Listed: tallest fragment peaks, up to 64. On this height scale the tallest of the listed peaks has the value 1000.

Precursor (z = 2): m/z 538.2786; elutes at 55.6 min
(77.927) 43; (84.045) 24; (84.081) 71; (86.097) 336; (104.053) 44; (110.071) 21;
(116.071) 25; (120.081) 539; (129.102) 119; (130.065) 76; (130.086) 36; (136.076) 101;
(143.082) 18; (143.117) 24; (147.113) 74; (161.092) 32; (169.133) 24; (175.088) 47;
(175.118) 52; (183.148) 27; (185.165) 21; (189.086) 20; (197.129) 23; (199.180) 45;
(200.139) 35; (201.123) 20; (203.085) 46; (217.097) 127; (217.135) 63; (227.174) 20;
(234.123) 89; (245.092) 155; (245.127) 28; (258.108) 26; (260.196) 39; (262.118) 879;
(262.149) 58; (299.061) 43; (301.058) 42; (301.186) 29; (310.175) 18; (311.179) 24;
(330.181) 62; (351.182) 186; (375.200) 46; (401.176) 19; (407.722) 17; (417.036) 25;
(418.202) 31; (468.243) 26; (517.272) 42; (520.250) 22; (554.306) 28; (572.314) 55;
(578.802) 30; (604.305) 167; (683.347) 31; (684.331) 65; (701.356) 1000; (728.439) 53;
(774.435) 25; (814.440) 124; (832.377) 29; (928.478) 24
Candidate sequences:
1. FNLPSVNRE, probability 99%
Elemental formula: C47H74N14O15 | Calculated monoisotopic mass: 1074.5458 Da | Precursor mass error: -2.9 ppm | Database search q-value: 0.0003 | From protein: Pyruvate kinase (pyk, D8DYP8) | Location: 474-482 | Protein's organism: Segatella baroniae | Neutral mass: 1074.543 Da | Order not fixed by the main ion series: N7-E9
Fragment ions:
(77.927) 43 (?); (84.045) 24 (Imm-E-H2O); (84.081) 71 (?); (86.097) 336 (Imm-L/I); (104.053) 44 (?); (110.071) 21 (?);
(116.071) 25 (?); (120.081) 539 (Imm-F); (129.102) 119 (?); (130.065) 76 (?); (130.086) 36 (?); (136.076) 101 (?);
(143.082) 18 (?); (143.117) 24 (?); (147.113) 74 (?); (161.092) 32 (?); (169.133) 24 (?); (175.088) 47 (?);
(175.118) 52 (?); (183.148) 27 (?); (185.165) 21 (?); (189.086) 20 (?); (197.129) 23 (?); (199.180) 45 (?);
(200.139) 35 (?); (201.123) 20 (?); (203.085) 46 (?); (217.097) 127 (?); (217.135) 63 (?); (227.174) 20 (?);
(234.123) 89 (a2); (245.092) 155 (b2-NH3); (245.127) 28 (?); (258.108) 26 (?); (260.196) 39 (?); (262.118) 879 (b2);
(262.149) 58 (?); (299.061) 43 (?); (301.058) 42 (?); (301.186) 29 (?); (310.175) 18 (?); (311.179) 24 (?);
(330.181) 62 (?); (351.182) 186 (y6(2+)); (375.200) 46 (b3); (401.176) 19 (y3-NH3); (407.722) 17 (y7(2+)); (417.036) 25 (?);
(418.202) 31 (y3); (468.243) 26 (?); (517.272) 42 (y4); (520.250) 22 (?); (554.306) 28 (PSVNR internal); (572.314) 55 (?);
(578.802) 30 (?); (604.305) 167 (y5); (683.347) 31 (y6-H2O); (684.331) 65 (y6-NH3); (701.356) 1000 (y6); (728.439) 53 (?);
(774.435) 25 (?); (814.440) 124 (y7); (832.377) 29 (?); (928.478) 24 (y8)

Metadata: The sample is from Segatella baroniae B14. Conditions of this sample: strain: B14; material: cells; medium: M2-B. enzyme=trypsin. Precursors were fragmented using HCD; instrument: Q Exactive HF.